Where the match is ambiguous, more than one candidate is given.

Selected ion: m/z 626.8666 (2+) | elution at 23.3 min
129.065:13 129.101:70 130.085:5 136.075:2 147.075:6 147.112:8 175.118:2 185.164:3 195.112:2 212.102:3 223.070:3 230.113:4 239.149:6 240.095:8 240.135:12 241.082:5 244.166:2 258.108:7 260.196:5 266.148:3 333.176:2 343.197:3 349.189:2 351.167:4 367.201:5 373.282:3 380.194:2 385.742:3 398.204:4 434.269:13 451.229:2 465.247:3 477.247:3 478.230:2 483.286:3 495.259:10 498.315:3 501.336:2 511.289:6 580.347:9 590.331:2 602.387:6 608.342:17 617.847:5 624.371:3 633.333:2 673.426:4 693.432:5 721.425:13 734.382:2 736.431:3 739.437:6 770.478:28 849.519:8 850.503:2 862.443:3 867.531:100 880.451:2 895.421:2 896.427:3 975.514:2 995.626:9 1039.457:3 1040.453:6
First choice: EQKPPATQLLK, almost certain
Mods: none; Elemental formula: C56H97N15O17; Intensity explained: 73%; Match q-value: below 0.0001; From protein: Cysteine--tRNA ligase, cytoplasmic (Cars1, Q9ER72); Taxon: Mus musculus; Measured neutral mass: 1251.719 Da; Order not shown by the fragments: E1-Q2
Ions assigned: 129.101 y1-H2O, 130.085 y1-NH3, 147.112 y1, 195.112 internal PP, 230.113 a2, 240.095 b2-H2O, 241.082 b2-NH3, 258.108 b2, 260.196 y2, 266.148 internal PPA, 343.197 internal TQL, 367.201 internal PPAT, 373.282 y3, 385.742 y7^2, 398.204 internal PATQ, 434.269 y8^2, 465.247 b4-H2O, 495.259 internal PPATQ, 498.315 y9^2, 501.336 y4, 511.289 internal PATQL, 602.387 y5, 608.342 internal PPATQL, 624.371 internal PATQLL, 633.333 b6-H2O, 673.426 y6, 734.382 b7-H2O, 770.478 y7, 849.519 y8-H2O, 850.503 y8-NH3, 862.443 b8-H2O, 867.531 y8, 880.451 b8, 995.626 y9

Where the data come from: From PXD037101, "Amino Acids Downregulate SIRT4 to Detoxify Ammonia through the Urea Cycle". In terms of species, the sample is from Mus musculus. The sample: material: liver; extract: carbamyl-lysine peptide immunoenrichment. The protease here was trypsin. Note that the data were acquired on Orbitrap Fusion Lumos with HCD fragmentation.